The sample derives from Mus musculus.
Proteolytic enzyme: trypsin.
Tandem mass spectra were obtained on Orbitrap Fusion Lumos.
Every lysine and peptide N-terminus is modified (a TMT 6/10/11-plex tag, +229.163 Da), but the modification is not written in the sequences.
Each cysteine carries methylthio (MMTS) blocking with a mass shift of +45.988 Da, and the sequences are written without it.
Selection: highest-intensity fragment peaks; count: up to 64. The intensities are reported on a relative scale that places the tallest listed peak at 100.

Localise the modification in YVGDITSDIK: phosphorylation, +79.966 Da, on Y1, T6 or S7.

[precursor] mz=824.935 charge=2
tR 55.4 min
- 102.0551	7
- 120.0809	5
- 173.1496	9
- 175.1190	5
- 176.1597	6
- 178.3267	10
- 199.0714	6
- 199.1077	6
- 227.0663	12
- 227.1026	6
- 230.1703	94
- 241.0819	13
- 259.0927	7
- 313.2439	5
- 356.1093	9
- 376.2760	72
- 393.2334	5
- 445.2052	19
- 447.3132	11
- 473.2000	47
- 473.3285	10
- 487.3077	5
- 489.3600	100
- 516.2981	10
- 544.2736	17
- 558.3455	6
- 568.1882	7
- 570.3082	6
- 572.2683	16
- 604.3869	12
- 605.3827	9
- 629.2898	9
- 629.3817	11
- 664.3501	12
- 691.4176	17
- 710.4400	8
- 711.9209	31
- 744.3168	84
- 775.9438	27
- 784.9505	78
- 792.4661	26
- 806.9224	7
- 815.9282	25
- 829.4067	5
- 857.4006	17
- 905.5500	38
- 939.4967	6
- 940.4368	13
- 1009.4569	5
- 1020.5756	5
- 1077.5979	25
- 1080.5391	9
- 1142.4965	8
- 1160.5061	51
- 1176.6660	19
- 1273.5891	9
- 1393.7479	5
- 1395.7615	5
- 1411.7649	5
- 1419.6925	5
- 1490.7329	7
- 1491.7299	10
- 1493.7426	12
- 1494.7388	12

The site is Y1, that is, Y(ph)VGDITSDIK. For b1 at 473.2000, b4 at 744.3168 and y6 at 905.5500, Y1 gives a match and placement on T6 gives none. Evidence: b1 at 473.2000, b4 at 744.3168 and y6 at 905.5500. Fits Y1. Does not fit S7.

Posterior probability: 99%
Fragment matches: {"tag ion": 230.1703, "y1": 376.2760, "a1": 445.2052, "b1": 473.2000, "y2": 489.3600, "a2": 544.2736, "b2": 572.2683, "y3": 604.3869, "b3": 629.2898, "y4": 691.4176, "b4": 744.3168, "prec-H3PO4++": 775.9438, "y5": 792.4661, "prec-H2O++": 815.9282, "a5": 829.4067, "b5": 857.4006, "y6": 905.5500, "b6-H2O": 940.4368, "y7": 1020.5756, "y8": 1077.5979, "b8-H2O": 1142.4965, "b8": 1160.5061, "y9": 1176.6660, "b9": 1273.5891}